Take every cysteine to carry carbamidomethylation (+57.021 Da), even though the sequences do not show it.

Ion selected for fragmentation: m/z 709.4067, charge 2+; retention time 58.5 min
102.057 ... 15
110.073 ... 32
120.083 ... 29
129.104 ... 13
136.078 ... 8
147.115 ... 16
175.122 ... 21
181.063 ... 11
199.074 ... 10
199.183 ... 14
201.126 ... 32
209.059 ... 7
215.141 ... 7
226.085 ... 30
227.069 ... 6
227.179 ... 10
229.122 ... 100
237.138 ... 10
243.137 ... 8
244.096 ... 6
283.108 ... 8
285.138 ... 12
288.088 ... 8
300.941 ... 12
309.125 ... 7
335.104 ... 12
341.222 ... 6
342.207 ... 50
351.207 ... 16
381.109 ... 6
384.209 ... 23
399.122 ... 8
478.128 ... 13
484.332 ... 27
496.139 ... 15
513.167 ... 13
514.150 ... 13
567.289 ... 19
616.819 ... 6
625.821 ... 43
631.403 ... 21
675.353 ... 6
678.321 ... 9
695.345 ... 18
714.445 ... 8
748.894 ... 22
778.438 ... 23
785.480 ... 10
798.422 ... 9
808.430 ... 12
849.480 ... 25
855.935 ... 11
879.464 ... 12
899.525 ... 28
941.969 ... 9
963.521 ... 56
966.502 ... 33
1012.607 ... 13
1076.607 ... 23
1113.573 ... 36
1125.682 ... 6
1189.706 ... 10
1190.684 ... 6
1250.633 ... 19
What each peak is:
- 175.122: y1
- 484.332: y4
- 631.403: y5
- 778.438: y6
- 849.480: y7
- 963.521: y8
- 1076.607: y9
- 229.122: b2
- 342.207: b3
- 785.480: y7-CH4SO
- 899.525: y8-CH4SO
- 1012.607: y9-CH4SO
- 201.126: a2
- 341.222: int LLN
- 102.057: E immonium
- 120.083: F immonium
Putative peptide: VELLNAM(ox)FPLVR
Assignment confidence: near certain
Modified residues: oxidation on M7
Precursor error: +13.3 ppm
Explained intensity: 42%
Backbone bonds with an ion: 8 of 11
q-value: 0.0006
Observed mass: 1416.799 Da
Probable co-eluting peptide: ENGDDVFVHFSAIQSEGFK, 3+, precursor 709.35. Ions: y1 147.115, b2 244.096, y3 351.207, y5 567.289, y6 695.345, y7 808.430, y8 879.464, y9 966.502, y10 1113.573, y11 1250.633

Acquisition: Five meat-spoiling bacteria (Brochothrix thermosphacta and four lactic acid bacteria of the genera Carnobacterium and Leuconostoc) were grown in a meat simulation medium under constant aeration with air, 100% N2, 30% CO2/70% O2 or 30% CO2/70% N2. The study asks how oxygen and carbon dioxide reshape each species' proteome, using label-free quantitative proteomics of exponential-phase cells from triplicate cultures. Recorded for this sample: material: bacterial cells; medium: meat simulation medium; time: exponential growth phase. The protease here was trypsin. Spectra from Q Exactive HF-X, fragmentation method HCD.